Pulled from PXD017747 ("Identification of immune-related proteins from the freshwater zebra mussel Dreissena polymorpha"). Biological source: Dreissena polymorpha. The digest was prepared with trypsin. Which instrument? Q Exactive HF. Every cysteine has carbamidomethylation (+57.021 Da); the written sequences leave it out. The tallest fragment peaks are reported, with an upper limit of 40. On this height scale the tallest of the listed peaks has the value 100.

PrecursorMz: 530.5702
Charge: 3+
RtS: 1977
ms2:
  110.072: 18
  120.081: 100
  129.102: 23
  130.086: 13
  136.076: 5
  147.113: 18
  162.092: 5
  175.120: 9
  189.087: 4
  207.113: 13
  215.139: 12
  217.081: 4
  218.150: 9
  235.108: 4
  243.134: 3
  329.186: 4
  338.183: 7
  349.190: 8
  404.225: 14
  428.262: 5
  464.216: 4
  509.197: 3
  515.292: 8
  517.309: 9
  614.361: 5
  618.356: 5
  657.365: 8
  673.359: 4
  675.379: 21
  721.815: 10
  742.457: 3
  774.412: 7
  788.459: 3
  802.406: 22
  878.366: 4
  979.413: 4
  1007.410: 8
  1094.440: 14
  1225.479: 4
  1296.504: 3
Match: FSEQAERYDDMAK
Confidence in the match: confident
Next best: -
PTMs: none
Monoisotopic mass: 1588.6828 Da
Error: +3.8 ppm
Share of listed intensity explained: 50%
Protein match: 14-3-3 domain-containing protein (DPMN_187485, A0A9D4I938)
Taxon: Dreissena polymorpha
Precursor neutral mass: 1588.689 Da
Order taken from the database: E3-D9
Assignments:
m/z 120.081: imm(F)
m/z 129.102: y1-H2O
m/z 130.086: y1-NH3
m/z 136.076: imm(Y)
m/z 147.113: y1
m/z 189.087: internal SE-CO
m/z 207.113: a2
m/z 217.081: internal SE
m/z 218.150: y2
m/z 235.108: b2
m/z 349.190: y3
m/z 464.216: y4
m/z 721.815: y12 2+
Further peaks fit a co-eluting peptide: LRQTSSELGTITQR/3 at m/z 530.63, with y1 175.120, y3 404.225, y4 517.309, y5 618.356, b6 673.359, y6 675.379, y7 788.459, b7 802.406